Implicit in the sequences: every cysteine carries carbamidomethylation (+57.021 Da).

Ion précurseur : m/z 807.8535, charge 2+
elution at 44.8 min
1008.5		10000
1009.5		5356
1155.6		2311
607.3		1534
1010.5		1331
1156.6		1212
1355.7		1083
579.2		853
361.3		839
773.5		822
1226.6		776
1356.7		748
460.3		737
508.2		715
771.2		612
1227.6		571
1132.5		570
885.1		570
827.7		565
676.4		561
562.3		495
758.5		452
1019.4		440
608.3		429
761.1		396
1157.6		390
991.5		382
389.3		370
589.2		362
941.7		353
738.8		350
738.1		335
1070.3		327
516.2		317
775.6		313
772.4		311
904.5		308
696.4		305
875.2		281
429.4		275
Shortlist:
#1 VCEAFPNTFEASDK	fairly confident
Modified residues: only the fixed ones | Formula: C70H103N17O25S | Calculated mass: 1613.7032 Da | Error: -6.6 ppm | Matched intensity: 74% | Backbone bonds with an ion: 6 of 13 | Protein match: UDP-N-acetylglucosamine--N-acetylmuramyl-(pentapeptide) pyrophosphoryl-undecaprenol N-acetylglucosamine transferase (murG, Q88N76) | Location: 144-157 | Neutral mass: 1613.692 Da | Residues the ladder does not order: P6-T8, F9-K14
Fragment annotation:
1008.5		10000 y9
1009.5		5356 y9+i
1155.6		2311 y10
607.3		1534 b5
1010.5		1331 ?
1156.6		1212 y10+i
1355.7		1083 y12
579.2		853 a5
361.3		839 a3
773.5		822 ?
1226.6		776 y11
1356.7		748 y12+i
460.3		737 b4
508.2		715 ?
771.2		612 ?
1227.6		571 y11+i
1132.5		570 ?
885.1		570 ?
827.7		565 ?
676.4		561 a6
562.3		495 ?
758.5		452 y13^2
1019.4		440 ?
608.3		429 b5+i
761.1		396 ?
1157.6		390 ?
991.5		382 y9-NH3
389.3		370 b3
589.2		362 b5-H2O
941.7		353 ?
738.8		350 ?
738.1		335 ?
1070.3		327 ?
516.2		317 ?
775.6		313 ?
772.4		311 ?
904.5		308 ?
696.4		305 y6
875.2		281 ?
429.4		275 ?

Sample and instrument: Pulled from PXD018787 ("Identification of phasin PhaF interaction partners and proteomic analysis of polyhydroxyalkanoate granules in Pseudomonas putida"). Organism of origin: Pseudomonas putida KT2440. Recorded for this sample: strain: KT2440; material: PHA granules; medium: M63 nitrogen-limited minimal medium with 15 mM sodium octanoate; time: 24 hours; extract: sucrose gradient granule isolation. Proteins were digested with trypsin. MS instrument: LTQ Orbitrap Velos | fragmentation: CID. Low-resolution MS/MS; allow 0.5 m/z on fragment masses.